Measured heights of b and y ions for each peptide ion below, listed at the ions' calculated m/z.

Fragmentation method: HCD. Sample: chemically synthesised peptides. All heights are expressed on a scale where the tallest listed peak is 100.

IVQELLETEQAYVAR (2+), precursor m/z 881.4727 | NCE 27
175.1190 8 y1+
213.1598 15 b2+
246.1561 24 y2+
341.2183 28 b3+
345.2245 24 y3+
470.2609 55 b4+
508.2878 23 y4+
579.3250 19 y5+
583.3450 46 b5+
646.8459 1 y11++
696.4291 18 b6+
707.3835 26 y6+
775.3965 12 y13++
825.4716 10 b7+
836.4261 33 y7+
926.5193 4 b8+
937.4738 69 y8+
1055.5619 2 b9+
1066.5164 100 y9+
1179.6005 89 y10+
1254.6576 6 b11+
1292.6844 32 y11+
1417.7209 1 b12+
1421.7271 25 y12+
1549.7856 9 y13+

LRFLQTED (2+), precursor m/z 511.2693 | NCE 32
134.0448 35 y1+
263.0874 9 y2+
270.1924 18 b2+
329.7054 6 b5++
364.1351 11 y3+
380.2292 8 b6++
417.2609 13 b3+
530.3449 62 b4+
658.4035 100 b5+
759.4512 47 b6+
888.4938 26 b7+

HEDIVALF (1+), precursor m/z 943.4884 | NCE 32
267.1088 55 b2+
382.1357 100 b3+
495.2198 91 b4+
594.2882 65 b5+
665.3253 91 b6+
778.4094 31 b7+

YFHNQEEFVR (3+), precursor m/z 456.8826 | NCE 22
175.1190 18 y1+
211.1315 8 y3++
274.1874 25 y2+
275.6528 2 y4++
281.6241 5 b4++
311.1390 4 b2+
340.1741 1 y5++
345.6534 17 b5++
404.2034 3 y6++
410.1747 37 b6++
421.2558 100 y3+
448.1979 11 b3+
474.6960 21 b7++
529.7543 27 y8++
548.2302 1 b8++
550.2984 89 y4+
562.2408 8 b4+
603.2885 58 y9++
679.3409 21 y5+
690.2994 14 b5+
807.3995 2 y6+
819.3420 9 b6+
921.4424 4 y7+
948.3846 4 b7+

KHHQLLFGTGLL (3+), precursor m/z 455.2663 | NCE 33
132.1019 100 y1+
245.1860 6 y2+
266.1612 5 b2+
322.6850 3 b5++
379.2270 9 b6++
403.2201 3 b3+
452.7612 8 b7++
481.2720 8 b8++
531.2786 2 b4+
531.7958 5 b9++
560.3065 20 b10++
616.8486 2 b11++
644.3627 3 b5+
757.4468 4 b6+
904.5152 2 b7+
1119.6058 5 b10+